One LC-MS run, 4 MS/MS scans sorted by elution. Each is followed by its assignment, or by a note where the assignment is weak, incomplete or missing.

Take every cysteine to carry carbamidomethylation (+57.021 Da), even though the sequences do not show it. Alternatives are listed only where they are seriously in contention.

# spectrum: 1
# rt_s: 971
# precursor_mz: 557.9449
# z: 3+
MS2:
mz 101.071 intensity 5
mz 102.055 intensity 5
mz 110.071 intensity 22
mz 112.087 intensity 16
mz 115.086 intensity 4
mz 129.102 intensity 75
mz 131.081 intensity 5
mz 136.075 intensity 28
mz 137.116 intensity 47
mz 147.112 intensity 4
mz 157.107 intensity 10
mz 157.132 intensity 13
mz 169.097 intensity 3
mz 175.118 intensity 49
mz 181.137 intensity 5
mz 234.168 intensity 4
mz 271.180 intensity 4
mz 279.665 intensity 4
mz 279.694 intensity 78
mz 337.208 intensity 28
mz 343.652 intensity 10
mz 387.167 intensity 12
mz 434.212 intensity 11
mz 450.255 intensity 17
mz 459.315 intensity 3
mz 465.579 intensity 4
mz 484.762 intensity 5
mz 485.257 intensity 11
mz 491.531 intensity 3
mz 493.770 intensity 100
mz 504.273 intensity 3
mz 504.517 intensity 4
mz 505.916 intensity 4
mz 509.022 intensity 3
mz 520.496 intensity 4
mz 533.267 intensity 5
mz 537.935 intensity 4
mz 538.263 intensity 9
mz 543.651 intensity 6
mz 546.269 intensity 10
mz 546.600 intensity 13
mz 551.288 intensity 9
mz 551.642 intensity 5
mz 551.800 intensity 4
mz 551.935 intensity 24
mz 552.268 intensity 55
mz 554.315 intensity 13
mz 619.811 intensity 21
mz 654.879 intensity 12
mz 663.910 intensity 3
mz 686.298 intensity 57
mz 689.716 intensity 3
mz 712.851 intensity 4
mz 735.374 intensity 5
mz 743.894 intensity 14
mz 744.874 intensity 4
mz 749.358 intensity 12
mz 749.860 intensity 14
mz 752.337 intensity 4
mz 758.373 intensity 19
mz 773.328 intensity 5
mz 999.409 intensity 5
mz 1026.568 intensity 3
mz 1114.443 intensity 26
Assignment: YNRHDSPEDVKRR
Chance of being right: 99%
Modified residues: none
Formula: C69H110N26O23
Precursor error: -6.5 ppm
Cleavages seen: 9 of 12
Protein match: Stress-induced-phosphoprotein 1 (STIP1, P31948)
Location: 476-488
Species: Homo sapiens
Neutral mass: 1670.813 Da
Fragment ions:
ion	m/z
y8^2+	493.770
y4^2+	279.694
b5	686.298
parent-17^3+	552.268
y1	175.118
y5^2+	337.208
immonium Y	136.075
b9	1114.443
immonium H	110.071
y10^2+	619.811
y7^2+	450.255
immonium R-17	112.087
b12^2+ M+1	749.860
b6^2+	387.167
b12^2+	749.358
b3	434.212
y8-17^2+	485.257
y1-18	157.107
b5^2+	343.652
y9^2+	551.288
y8-18^2+	484.762
immonium E	102.055
b6	773.328
y4-17^2+	271.180
y11^3+	465.579
y3	459.315

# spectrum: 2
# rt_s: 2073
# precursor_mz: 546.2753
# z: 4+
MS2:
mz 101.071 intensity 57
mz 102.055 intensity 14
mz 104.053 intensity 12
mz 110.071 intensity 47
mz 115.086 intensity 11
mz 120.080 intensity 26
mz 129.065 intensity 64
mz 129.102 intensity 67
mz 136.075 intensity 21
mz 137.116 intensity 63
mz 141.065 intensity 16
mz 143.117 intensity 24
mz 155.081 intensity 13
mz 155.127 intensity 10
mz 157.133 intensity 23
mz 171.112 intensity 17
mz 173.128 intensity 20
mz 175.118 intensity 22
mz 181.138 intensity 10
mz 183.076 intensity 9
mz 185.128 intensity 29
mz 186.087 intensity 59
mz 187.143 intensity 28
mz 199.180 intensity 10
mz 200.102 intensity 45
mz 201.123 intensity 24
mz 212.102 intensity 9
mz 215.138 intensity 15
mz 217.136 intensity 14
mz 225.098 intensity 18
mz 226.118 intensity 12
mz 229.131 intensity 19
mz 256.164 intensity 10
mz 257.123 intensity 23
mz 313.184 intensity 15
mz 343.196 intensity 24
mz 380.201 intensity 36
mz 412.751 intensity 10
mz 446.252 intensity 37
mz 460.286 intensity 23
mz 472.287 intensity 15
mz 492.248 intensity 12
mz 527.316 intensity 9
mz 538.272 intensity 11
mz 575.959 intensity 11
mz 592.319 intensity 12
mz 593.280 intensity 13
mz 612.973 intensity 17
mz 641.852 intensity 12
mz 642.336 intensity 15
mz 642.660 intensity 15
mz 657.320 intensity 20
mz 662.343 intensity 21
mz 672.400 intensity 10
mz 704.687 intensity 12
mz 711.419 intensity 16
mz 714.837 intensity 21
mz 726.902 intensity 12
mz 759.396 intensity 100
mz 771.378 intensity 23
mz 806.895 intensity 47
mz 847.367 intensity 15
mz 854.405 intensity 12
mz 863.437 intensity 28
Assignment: AGGAAQLALDKSDSHPSDALTR with an M+1 precursor
Chance of being right: 85%
Modified residues: none
Formula: C90H149N29O34
Cleavages seen: 14 of 21
Protein match: Very long-chain specific acyl-CoA dehydrogenase, mitochondrial (ACADVL, P49748)
Location: 41-62
Species: Homo sapiens
Neutral mass: 2181.072 Da (M+1 peak)
Fragment ions:
ion	m/z
y7	759.396
b2	129.065
b3	186.087
a2	101.071
y15^2+	806.895
immonium H	110.071
int(AQ)	200.102
y7^2+	380.201
int(LA)	185.128
y16^2+	863.437
int(LT-28)	187.143
y4	460.286
b4	257.123
y14^2+	771.378
int(LA-28)	157.133
y1	175.118
y13^2+	714.837
y6	662.343
y12^2+	657.320
int(SH)	225.098
int(LT)	215.138
int(AQL)	313.184
y11^2+	593.280
y9^2+	492.248
y16^3+	575.959
y15^3+	538.272

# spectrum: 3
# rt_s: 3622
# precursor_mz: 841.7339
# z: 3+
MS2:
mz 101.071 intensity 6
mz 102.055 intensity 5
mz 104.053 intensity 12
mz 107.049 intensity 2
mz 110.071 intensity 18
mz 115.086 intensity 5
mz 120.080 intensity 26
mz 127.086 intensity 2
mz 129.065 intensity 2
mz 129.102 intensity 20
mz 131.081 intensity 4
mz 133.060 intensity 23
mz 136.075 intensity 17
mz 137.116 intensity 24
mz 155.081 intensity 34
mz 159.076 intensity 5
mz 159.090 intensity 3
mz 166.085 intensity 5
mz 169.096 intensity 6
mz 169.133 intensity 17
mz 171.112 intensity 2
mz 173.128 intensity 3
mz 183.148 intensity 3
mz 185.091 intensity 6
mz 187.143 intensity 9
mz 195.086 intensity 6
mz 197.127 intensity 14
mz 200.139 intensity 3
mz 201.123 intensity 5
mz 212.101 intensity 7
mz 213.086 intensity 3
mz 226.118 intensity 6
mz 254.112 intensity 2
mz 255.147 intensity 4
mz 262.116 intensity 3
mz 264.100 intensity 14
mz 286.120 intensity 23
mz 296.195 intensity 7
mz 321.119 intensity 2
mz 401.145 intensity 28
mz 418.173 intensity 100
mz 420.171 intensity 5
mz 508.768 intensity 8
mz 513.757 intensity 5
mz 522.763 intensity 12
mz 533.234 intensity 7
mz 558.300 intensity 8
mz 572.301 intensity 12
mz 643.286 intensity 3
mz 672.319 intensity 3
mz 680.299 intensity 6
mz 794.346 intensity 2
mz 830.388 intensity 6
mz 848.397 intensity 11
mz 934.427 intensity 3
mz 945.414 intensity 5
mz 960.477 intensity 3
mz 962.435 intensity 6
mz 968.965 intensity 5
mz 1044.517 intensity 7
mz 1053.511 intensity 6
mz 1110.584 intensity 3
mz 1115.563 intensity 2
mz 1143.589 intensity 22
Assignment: HGGYKFSAPVVPSSFNFGGPAPGMN with an M+1 precursor
Chance of being right: 90%
Modified residues: none
Formula: C116H164N30O32S
Cleavages seen: 10 of 24
Protein match: Importin-7 (IPO7, O95373)
Location: 1014-1038
Species: Homo sapiens
Neutral mass: 2522.180 Da (M+1 peak)
Fragment ions:
ion	m/z
y4	418.173
int(GP)	155.081
y4-17	401.145
immonium F	120.080
y1	133.060
int(PGM)	286.120
b11	1143.589
immonium H	110.071
immonium Y	136.075
int(PV-28)	169.133
y2	264.100
int(PV)	197.127
b10^2+	522.763
b11^2+	572.301
immonium M	104.053
b8	848.397
int(GGP)	212.101
b10	1044.517
int(PVV)	296.195
int(PSSFN)	533.234
b8-18	830.388
int(AP)	169.096
b2	195.086
int(GPA)	226.118
int(PSSFNF)	680.299
int(PS)	185.091
int(SA)	159.076
b19^2+	968.965
b10-18^2+	513.757
int(SA-28)	131.081
int(FN)	262.116
b6-18	672.319
y7	643.286
int(GP-28)	127.086
y3	321.119

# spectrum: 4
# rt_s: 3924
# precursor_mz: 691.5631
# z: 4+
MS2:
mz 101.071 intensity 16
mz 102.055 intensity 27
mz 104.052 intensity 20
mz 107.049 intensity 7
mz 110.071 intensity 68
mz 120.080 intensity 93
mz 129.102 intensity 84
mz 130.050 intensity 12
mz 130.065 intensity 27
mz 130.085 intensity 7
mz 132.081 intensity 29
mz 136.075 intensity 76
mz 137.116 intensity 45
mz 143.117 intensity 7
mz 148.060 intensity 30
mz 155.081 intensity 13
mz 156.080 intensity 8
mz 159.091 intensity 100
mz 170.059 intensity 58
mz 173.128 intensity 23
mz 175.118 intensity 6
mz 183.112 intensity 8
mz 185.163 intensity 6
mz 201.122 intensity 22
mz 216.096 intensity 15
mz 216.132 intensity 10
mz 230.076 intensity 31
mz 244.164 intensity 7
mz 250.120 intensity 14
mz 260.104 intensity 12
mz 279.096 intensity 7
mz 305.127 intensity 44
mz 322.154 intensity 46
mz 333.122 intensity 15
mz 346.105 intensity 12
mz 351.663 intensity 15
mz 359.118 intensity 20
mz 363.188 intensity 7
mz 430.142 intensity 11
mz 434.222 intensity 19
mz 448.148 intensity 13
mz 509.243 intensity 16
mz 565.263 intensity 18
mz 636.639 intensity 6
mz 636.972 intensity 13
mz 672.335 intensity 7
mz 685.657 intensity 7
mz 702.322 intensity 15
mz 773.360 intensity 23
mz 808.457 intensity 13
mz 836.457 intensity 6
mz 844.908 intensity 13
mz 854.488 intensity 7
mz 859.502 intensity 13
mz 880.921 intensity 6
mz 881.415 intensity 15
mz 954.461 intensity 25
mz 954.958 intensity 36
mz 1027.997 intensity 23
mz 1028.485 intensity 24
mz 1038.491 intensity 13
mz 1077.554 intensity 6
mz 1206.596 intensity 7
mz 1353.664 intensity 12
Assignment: WYDNEFGYSNRVVDLMAHMASKE with an M+1 precursor
Chance of being right: 75%
Next best: WYDNEFGYSN(deam)RVVDLMAHMASKE (prob. 15%)
Protein match: Glyceraldehyde-3-phosphate dehydrogenase (GAPDH, P04406)
Location: 313-335
Species: Homo sapiens
Neutral mass: 2762.223 Da (M+1 peak)
Fragment ions, assuming the first:
ion	m/z
immonium W	159.091
immonium F	120.080
immonium Y	136.075
immonium H	110.071
a2	322.154
y17^2+ M+1	954.958
int(DN)	230.076
y1	148.060
immonium E	102.055
y17^2+	954.461
y18^2+	1027.997
y7	773.360
immonium M	104.052
int(DNE)	359.118
y4	434.222
y5	565.263
y9^2+	509.243
y6^2+	351.663
y6	702.322
y17^3+ M+1	636.972
y1-18	130.050
int(SK)	216.132
int(YD)	279.096
y18^3+	685.657
y3	363.188
y17^3+	636.639

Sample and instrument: This sample is of Homo sapiens origin. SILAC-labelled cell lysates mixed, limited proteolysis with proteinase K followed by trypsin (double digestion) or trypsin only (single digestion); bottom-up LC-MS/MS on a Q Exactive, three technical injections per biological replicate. Fragmentation: HCD.